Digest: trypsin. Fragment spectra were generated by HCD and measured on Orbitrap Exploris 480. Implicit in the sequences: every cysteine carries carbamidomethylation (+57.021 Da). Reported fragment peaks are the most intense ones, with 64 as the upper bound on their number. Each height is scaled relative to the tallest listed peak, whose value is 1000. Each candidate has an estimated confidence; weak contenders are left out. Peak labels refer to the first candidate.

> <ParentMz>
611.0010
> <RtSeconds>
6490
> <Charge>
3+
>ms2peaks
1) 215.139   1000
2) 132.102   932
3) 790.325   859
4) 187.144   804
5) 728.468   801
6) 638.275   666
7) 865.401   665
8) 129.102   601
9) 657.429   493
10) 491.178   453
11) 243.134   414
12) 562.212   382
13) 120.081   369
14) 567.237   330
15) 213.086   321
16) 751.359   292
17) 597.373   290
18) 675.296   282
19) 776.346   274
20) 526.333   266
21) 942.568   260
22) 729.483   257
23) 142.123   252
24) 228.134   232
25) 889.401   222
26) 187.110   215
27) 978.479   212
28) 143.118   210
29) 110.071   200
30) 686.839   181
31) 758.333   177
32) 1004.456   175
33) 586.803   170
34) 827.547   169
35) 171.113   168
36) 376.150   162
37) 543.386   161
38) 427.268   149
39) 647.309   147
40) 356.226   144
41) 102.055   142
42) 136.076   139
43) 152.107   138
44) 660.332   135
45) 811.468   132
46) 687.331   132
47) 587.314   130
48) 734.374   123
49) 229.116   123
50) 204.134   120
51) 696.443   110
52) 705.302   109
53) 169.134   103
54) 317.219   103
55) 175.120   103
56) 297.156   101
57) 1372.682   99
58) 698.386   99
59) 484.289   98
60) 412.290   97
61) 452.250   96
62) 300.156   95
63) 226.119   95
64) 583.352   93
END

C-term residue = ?
Leucine or isoleucine [L/I].

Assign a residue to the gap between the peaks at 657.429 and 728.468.
Gap of 71.039 observed, consistent with residue mass 71.037 for alanine (A).

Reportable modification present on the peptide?
The answer is no.

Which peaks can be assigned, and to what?
132.10 y(1) +I
543.39 y(5)
657.43 y(6) +N
728.47 y(7) +A
942.57 y(9) +DV
215.14 b(2) +LT
705.30 b(6)
776.35 b(7) +A
1004.46 b(9) +LD
356.23 y(7)-17^2
758.33 b(7)-18
187.14 a(2)
300.16 int(DAL)
376.15 int(PDY)
412.29 int(KIGI)
427.27 int(ANKI)
491.18 int(PDYD)
562.21 int(PDYDA)
675.30 int(PDYDAL)
136.08 immonium Y

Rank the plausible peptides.
LTPDYDALDVANKIGII [confident]
Looks chimeric with: ELINLATMCR [z=2] - y(1) 175.12, b(2) 243.13, y(4) 567.24, y(5) 638.28, y(6) 751.36, y(7) 865.40, y(8) 978.48